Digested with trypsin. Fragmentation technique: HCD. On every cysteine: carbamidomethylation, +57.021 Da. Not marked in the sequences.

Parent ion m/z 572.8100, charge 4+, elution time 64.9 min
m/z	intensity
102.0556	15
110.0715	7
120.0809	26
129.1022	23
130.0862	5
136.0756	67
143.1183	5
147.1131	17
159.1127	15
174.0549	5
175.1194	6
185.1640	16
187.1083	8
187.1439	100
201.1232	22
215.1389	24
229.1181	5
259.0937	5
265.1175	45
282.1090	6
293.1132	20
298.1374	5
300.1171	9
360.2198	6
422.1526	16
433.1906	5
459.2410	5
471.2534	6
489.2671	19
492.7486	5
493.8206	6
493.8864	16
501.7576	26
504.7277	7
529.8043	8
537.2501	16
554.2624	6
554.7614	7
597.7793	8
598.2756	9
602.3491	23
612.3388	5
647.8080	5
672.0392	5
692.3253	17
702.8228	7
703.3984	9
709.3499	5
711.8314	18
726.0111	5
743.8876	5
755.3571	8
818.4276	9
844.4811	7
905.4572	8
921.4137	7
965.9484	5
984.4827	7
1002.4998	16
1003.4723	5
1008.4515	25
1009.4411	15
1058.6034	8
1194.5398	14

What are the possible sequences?
TLTGKTITLEVEPSDTIENVK
P(correct): 99%

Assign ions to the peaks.
147.1131 is y1; 360.2198 is y3; 489.2671 is y4; 703.3984 is y6; 818.4276 is y7; 905.4572 is y8; 1002.4998 is y9; 501.7576 is y9 2+; 215.1389 is b2; 602.3491 is b6; 1058.6034 is b10; 529.8043 is b10 2+; 129.1022 is y1-H2O; 130.0862 is y1-NH3; 471.2534 is y4-H2O; 984.4827 is y9-H2O; 492.7486 is y9-H2O 2+; 187.1439 is a2; 282.1090 is internal-PSD-H2O; 300.1171 is internal-PSD; 102.0556 is E immonium

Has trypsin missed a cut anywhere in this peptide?
The number of missed sites is 1: after K5.

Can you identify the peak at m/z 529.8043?
At m/z 529.8043: b10 2+, corresponding to the first 10 residues (TLTGKTITLE), charge 2+.

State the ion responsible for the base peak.
m/z 187.1439 is due to a2, that is, the first 2 residues (TL), charge 1+, minus CO.

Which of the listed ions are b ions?
b2, b6 and b10.